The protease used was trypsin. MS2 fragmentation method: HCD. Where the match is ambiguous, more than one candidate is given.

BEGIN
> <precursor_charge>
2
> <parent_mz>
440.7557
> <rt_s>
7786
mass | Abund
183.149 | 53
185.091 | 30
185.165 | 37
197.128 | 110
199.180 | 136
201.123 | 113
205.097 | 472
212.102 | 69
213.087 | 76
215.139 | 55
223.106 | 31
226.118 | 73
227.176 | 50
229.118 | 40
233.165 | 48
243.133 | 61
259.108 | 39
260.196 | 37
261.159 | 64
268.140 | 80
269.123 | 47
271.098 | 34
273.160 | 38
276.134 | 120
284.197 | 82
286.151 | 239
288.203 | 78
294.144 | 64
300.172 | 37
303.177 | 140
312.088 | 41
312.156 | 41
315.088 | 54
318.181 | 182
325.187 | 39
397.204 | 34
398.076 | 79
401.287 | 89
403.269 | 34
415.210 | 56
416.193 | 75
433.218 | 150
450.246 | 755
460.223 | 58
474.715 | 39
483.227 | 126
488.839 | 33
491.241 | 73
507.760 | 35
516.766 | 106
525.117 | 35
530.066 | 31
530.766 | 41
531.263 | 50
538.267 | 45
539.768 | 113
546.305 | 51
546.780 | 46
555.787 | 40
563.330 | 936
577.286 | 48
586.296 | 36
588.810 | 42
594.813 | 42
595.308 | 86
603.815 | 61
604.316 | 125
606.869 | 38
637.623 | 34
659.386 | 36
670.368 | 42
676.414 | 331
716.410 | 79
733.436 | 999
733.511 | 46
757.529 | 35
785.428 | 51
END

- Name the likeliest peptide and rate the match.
  FGLLFQR (confidence 0.99)

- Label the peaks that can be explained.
  int LL-CO (199.18); b2 (205.10); int LL (227.18); int LF-CO (233.17); int LF (261.16); int FQ (276.13); int GLL (284.20); y2-NH3 (286.15); b3-H2O (300.17); y2 (303.18); b3 (318.18); y3-NH3 (433.22); y3 (450.25); y4-NH3 (546.31); y4 (563.33); y5-NH3 (659.39); y5 (676.41); y6-NH3 (716.41); y6 (733.44)

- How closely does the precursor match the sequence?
  Compared with the calculated m/z (440.7556), the error amounts to +0.2 ppm.

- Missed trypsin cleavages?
  Missed sites: 0.

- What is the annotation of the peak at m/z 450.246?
  That's y3 at m/z 450.246, in other words the last 3 residues (FQR), charge 1+.